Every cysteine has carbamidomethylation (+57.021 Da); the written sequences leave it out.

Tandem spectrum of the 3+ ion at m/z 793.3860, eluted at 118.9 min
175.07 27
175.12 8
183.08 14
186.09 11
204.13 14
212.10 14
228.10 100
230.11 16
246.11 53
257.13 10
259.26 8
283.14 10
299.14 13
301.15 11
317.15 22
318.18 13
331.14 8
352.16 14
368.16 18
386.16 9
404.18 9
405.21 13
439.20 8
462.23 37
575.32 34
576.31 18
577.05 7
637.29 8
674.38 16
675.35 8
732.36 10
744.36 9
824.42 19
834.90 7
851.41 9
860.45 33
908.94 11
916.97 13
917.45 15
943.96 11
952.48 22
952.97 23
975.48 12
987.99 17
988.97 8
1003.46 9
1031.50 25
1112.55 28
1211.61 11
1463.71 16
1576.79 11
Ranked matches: {"SSAASAANAAIDHVHDWVLGSNGK": 0.99}
Modified residues: none
Molecular formula: C101H156N32O35
Matched intensity: 78%
Cleavages seen: 19 of 23
Source protein: Malate dehydrogenase (mdh, Q1LKG0)
Measured neutral mass: 2377.136 Da
Peptide ends: one end was not made by the enzyme
Stretches of unproven order: N8-A9, D12-H13, G23-K24
Peak labels:
y2	204.13
y3	318.18
y4	405.21
y5	462.23
y6	575.32
y7	674.38
y8	860.45
y9	975.48
y10	1112.55
y11	1211.61
y13	1463.71
y13++	732.36
y14	1576.79
y15++	824.42
y17++	916.97
y18++	952.48
y19++	987.99
y20++	1031.50
b2	175.07
b3	246.11
b4	317.15
b5	404.18
y3-NH3	301.15
y16-NH3++	851.41
y18-NH3++	943.96
b3-H2O	228.10
b4-H2O	299.14
b5-H2O	386.16
internal-AN	186.09
internal-SAA-H2O	212.10
internal-SAA	230.11
internal-AAN	257.13
internal-DHV	352.16

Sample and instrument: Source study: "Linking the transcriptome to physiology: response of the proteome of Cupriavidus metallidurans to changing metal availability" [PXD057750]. This one is from Cupriavidus metallidurans CH34. Conditions of this sample: medium: Tris-buffered mineral salt medium with sodium gluconate. Digestion enzyme: trypsin. The instrument was Orbitrap Exploris 480, and the fragmentation method was HCD.